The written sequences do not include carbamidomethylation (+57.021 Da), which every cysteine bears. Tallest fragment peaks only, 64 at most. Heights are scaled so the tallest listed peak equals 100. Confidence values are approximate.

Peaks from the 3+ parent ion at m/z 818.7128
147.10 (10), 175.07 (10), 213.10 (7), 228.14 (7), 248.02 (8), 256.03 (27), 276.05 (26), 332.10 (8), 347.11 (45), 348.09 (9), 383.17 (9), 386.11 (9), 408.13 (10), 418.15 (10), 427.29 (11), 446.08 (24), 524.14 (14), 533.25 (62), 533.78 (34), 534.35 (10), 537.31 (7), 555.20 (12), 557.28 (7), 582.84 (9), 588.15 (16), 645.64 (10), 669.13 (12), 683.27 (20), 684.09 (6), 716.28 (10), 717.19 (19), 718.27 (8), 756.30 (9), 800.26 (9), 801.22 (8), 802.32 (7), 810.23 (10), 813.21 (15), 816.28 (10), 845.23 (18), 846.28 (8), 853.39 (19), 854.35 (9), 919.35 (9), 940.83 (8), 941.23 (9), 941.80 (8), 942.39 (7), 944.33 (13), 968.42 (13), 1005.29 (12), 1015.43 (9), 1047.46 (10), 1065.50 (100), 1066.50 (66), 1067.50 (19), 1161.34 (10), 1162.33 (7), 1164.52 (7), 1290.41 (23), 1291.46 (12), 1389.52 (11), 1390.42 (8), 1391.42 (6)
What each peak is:
y10 1065.50
y10 13C 1066.50
y10++ 533.25
b3 347.11
b2 276.05
b4 446.08
b11 1290.41
y6 683.27
y8 853.39
y9 968.42
y5 555.20
b11 13C 1291.46
y18++ 1005.29
y8++ 427.29
b12 1389.52
a4 418.15
b11++ 645.64
y10-H2O 1047.46
b10 1161.34
y1 147.10
y11++ 582.84
y8 13C 854.35
y17++ 940.83
a2 248.02
b12 13C 1390.42
b10 13C 1162.33
b5-NH3 557.28
y11 1164.52
y5-H2O 537.31
y6 13C 684.09
Proposed sequence: DCAVKPCQSDEVPDGIKSASYK, confident
Modified residues: only the fixed ones
Monoisotopic mass: 2453.1203 Da
Matched intensity: 60%
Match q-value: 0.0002
From protein: ERO1-like protein alpha (ERO1A, Q96HE7)
Location: 98-119
Organism: Homo sapiens
Measured neutral mass: 2453.117 Da
Residues the ladder does not order: D1-C2, P6-D10, G15-I16, S18-Y21

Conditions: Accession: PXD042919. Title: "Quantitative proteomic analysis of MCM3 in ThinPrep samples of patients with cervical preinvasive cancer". Taxon: Homo sapiens. Pilot clinical proteomics study testing whether proteins measured in residual ThinPrep cervical cytology samples (notably MCM3 and EVPL) can discriminate women with no lesion (NILM), ASC-US and low-grade lesion or worse (≥LSIL). These runs are the label-free DDA shotgun analyses of individual patient ThinPrep samples, measured in monthly batches on two Orbitrap instruments; targeted PRM was used for quantification. The sample: material: cervical cytology cells (ThinPrep liquid-based sample); method: Orbitrap Fusion Lumos, DDA. Digest: trypsin. Expect fragment mass errors of up to 0.5 m/z.